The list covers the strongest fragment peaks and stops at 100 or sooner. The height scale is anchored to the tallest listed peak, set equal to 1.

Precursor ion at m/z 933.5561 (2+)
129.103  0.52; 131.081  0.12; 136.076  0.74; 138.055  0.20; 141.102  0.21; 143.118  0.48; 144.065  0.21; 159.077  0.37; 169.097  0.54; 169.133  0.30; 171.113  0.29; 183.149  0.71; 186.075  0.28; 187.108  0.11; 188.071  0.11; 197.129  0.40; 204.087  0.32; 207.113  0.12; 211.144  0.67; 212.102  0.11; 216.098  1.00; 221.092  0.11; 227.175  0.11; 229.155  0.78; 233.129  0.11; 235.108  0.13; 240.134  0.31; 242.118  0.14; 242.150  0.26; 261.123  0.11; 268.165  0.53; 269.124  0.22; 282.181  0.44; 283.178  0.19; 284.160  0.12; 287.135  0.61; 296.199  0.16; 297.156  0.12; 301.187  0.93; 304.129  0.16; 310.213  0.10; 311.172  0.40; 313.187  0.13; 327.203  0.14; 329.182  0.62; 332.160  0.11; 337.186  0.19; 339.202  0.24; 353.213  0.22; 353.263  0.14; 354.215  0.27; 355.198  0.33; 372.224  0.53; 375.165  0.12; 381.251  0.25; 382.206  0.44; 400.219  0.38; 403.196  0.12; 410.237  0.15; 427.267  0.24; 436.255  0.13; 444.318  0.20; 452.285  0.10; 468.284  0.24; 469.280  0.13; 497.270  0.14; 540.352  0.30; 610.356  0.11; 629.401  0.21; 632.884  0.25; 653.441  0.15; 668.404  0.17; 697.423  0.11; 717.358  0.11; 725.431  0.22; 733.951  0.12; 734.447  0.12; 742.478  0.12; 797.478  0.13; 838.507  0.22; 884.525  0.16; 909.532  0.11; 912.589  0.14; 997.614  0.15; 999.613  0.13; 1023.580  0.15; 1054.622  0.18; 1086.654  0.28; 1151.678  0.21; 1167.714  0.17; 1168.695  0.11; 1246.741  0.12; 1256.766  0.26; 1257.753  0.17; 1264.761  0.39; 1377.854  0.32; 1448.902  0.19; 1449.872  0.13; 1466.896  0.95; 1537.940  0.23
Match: SAGIAPLGLSSGLLGQKLIA, probability 0.99
PTMs: none; Monoisotopic mass: 1865.0986 Da; Intensity explained: 40%; Cleavages seen: 12 of 19; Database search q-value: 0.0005; Protein: Uncharacterized protein (HERILL_LOCUS4004, A0A7R8YPQ0); Protein positions: 163-182; Organism: Hermetia illucens; Neutral mass: 1865.098 Da
Peak annotations: 131.081 (a2) | 159.077 (b2) | 216.098 (b3) | 242.150 (AGI internal) | 268.165 (PLG internal) | 282.181 (IAP internal) | 301.187 (a4) | 311.172 (b4-H2O) | 313.187 (AGIA internal) | 329.182 (b4) | 339.202 (GIAP internal) | 372.224 (a5) | 381.251 (PLGL internal) | 382.206 (b5-H2O) | 400.219 (b5) | 427.267 (LGQK internal) | 444.318 (y4) | 468.284 (PLGLS internal) | 469.280 (a6) | 497.270 (b6) | 610.356 (b7) | 629.401 (y6) | 725.431 (y15-NH3²⁺) | 733.951 (y15²⁺) | 734.447 (y15²⁺ M+1) | 742.478 (y7) | 912.589 (y9) | 999.613 (y10) | 1086.654 (y11) | 1256.766 (y13) | 1449.872 (y15-NH3) | 1466.896 (y15) | 1537.940 (y16)

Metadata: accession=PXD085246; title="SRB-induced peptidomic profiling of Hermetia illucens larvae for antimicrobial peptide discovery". Taxonomy: Hermetia illucens. Conditions of this sample: material: whole larvae; time: fifth-instar larvae, 24 h after challenge; treatment: untreated control; extract: 8 M urea lysate, ultrafiltration filtrate (peptides). A protease was not used on the sample before the peptides were measured. Acquired on Q Exactive HF-X with HCD.